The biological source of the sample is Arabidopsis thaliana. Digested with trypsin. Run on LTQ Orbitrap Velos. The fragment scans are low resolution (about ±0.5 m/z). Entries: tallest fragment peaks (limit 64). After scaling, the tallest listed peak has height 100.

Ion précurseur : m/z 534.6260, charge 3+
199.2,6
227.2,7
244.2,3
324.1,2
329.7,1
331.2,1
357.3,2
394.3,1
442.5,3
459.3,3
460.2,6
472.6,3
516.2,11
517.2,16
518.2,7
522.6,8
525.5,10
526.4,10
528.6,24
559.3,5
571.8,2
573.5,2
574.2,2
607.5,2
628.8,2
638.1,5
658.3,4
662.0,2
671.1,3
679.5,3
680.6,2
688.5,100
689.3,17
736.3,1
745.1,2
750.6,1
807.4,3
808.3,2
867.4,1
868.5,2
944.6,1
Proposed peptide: LITEEKTEVVSEPK
Estimated probability: 99%
Alternative assignments: none found
Mods: none
Chemical formula: C70H120N16O26
Theoretical neutral mass: 1600.8560 Da
Error: +0.1 ppm
Intensity explained: 59%
Cleavages seen: 7 of 13
Measured neutral mass: 1600.856 Da
Stretches of unproven order: E4-E8, S11-E12, P13-K14
Labelled peaks: 199.2 (a2), 244.2 (y2), 459.3 (y12 3+), 460.2 (y4), 522.6 (b9 2+), 528.6 (prec-H2O 3+), 559.3 (y5), 638.1 (y11 2+), 658.3 (y6), 679.5 (y12-H2O 2+), 688.5 (y12 2+), 745.1 (y13 2+)